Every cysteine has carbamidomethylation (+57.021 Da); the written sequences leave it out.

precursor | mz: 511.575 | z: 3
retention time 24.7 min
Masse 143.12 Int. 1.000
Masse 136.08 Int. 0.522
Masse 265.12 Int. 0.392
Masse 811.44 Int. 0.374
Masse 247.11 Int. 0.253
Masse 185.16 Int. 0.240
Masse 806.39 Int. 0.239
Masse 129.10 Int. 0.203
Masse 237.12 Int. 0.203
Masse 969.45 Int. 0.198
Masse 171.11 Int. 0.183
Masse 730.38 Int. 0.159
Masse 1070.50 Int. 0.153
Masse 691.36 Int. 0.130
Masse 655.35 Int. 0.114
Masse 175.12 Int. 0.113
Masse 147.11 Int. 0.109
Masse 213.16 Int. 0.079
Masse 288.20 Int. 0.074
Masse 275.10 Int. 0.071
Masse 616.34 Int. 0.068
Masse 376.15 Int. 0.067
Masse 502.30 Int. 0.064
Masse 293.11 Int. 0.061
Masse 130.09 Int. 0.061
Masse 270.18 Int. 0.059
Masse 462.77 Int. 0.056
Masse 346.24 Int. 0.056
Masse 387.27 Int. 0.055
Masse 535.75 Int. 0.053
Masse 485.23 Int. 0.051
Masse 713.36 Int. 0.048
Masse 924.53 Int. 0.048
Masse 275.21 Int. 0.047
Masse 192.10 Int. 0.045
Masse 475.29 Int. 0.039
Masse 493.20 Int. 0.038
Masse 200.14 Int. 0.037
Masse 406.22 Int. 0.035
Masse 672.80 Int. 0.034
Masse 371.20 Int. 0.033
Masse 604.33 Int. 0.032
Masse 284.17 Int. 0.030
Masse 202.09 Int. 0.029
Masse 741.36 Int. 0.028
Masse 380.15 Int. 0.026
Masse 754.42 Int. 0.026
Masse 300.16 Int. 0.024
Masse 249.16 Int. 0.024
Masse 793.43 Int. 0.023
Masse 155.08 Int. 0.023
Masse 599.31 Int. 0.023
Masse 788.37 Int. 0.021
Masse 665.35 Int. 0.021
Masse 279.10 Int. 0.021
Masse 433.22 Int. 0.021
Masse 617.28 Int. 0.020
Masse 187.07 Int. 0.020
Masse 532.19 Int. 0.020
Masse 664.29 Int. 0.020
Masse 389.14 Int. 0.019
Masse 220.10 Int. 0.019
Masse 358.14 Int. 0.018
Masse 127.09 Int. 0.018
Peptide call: GIEYTYDSEEAKK (high)
Monoisotopic mass: 1531.7042 Da | Matched intensity: 66% | Backbone bonds with an ion: 11 of 12 | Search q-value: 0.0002 | Order taken from the database: G1-I2
Matched peaks:
a(2): 143.12
imm(Y): 136.08
int. YT: 265.12
int. YT-H2O: 247.11
y(7): 806.39
y(1)-H2O: 129.10
int. YT-CO: 237.12
y(8): 969.45
b(2): 171.11
y(9): 1070.50
y(6): 691.36
y(1): 147.11
int. EY-H2O: 275.10
int. EY: 293.11
y(1)-NH3: 130.09
y(3): 346.24
y(9)^2+: 535.75
y(8)^2+: 485.23
y(2): 275.21
y(4): 475.29
int. AK: 200.14
y(11)-H2O^2+: 672.80
y(5): 604.33
int. TYD: 380.15
b(3): 300.16
y(7)-H2O: 788.37
int. YD: 279.10
Probable second peptide in the scan: VLGVGNISHK, 2+, precursor 512.30. Ions: b(2) 213.16, b(3) 270.18, y(2) 284.17, y(3) 371.20, y(6) 655.35, y(7) 754.42, y(8) 811.44

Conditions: Sample conditions: organism: Metallosphaera javensis and Candidatus Micrarchaeota ARM-1; material: whole cells; treatment: co-culture with symbiont ARM-1. Peptides were generated by digestion with trypsin. Acquisition: HCD on Orbitrap Exploris 480.